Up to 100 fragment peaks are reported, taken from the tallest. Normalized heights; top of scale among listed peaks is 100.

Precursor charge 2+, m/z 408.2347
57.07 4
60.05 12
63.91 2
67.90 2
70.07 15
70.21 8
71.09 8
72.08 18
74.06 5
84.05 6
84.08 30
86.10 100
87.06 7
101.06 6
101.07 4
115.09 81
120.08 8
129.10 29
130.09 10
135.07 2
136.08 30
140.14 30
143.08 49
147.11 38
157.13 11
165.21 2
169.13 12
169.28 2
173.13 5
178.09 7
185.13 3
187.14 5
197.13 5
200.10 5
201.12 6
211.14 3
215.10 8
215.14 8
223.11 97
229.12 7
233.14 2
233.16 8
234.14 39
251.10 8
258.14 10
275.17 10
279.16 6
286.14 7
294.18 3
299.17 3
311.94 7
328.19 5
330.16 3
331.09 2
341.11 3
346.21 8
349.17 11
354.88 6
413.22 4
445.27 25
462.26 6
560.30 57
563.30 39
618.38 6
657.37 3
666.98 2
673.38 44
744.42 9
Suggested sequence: AALDVAQK, 99%
Calculated mass: 814.4549 Da | Error: -0.0 ppm | Explained intensity: 57% | Bond coverage: 7 of 7 | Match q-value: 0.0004 | Protein match: Periplasmic beta-glucosidase (SAMN05444388_101366, A0A1M5GDM2) | Location: 376-383 | Taxon: Flavobacterium johnsoniae | Residues whose order the peaks leave open: none
Peak annotations: 86.10 -> immonium L/I; 115.09 -> a2; 560.30 -> y5; 143.08 -> b2; 673.38 -> y6; 147.11 -> y1; 84.08 -> immonium K-NH3; 129.10 -> y1-H2O; 445.27 -> y4; 72.08 -> immonium V; 157.13 -> int AL-CO; 258.14 -> y2-NH3; 130.09 -> y1-NH3; 275.17 -> y2; 744.42 -> y7; 215.10 -> int DV; 346.21 -> y3; 286.14 -> int DVA; 229.12 -> int LD; 201.12 -> int LD-CO; 84.05 -> immonium Q-NH3; 200.10 -> int AQ; 328.19 -> int LDV; 101.07 -> immonium Q; 299.17 -> int VAQ; 185.13 -> int AL

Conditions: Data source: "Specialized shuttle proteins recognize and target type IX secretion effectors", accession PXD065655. The sample was sourced from Flavobacterium johnsoniae. Sample details: strain: CJ1827 (streptomycin-resistant derivative of ATCC 17061); material: cell lysate; medium: Casitone Yeast Extract (CYE); extract: anti-GFP co-immunoprecipitation after DSSO cross-linking. Proteolytic enzyme: trypsin. Note that the instrument was Q Exactive Plus. Processing: isotope clusters collapsed and converted to charge 1; other peaks left as measured.